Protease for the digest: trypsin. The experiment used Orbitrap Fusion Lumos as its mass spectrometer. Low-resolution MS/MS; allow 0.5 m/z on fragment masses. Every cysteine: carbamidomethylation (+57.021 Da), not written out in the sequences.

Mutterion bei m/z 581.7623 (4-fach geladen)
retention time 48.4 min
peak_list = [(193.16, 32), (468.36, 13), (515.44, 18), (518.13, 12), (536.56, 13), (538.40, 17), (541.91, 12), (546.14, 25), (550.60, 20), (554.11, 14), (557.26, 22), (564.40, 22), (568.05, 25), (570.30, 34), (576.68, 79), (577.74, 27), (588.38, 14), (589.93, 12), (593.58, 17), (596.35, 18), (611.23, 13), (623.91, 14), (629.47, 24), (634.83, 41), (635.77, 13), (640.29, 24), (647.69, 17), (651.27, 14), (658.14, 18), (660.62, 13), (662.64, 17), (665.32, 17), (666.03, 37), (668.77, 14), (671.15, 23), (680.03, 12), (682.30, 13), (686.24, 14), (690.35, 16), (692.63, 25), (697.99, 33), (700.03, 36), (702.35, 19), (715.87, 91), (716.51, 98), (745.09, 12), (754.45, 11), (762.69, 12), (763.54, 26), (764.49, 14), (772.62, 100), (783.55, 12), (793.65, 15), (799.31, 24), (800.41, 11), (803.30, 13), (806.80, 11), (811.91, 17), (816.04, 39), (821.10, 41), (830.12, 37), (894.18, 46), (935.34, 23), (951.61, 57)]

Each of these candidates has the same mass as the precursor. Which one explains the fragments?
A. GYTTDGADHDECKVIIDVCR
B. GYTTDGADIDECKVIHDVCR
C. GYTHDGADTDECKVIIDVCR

Option B, GYTTDGADIDECKVIHDVCR. Ion matches (b and y): 13 for A, 18 for B and 6 for C.

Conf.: very high
Fragment assignments:
686.24 y5
799.31 y6
658.14 y10 2+
715.87 y11 2+
772.62 y12 2+
830.12 y13 2+
951.61 y16 2+
634.83 y16 3+
666.03 b7
894.18 b9 or y15 2+
800.41 y6 iso1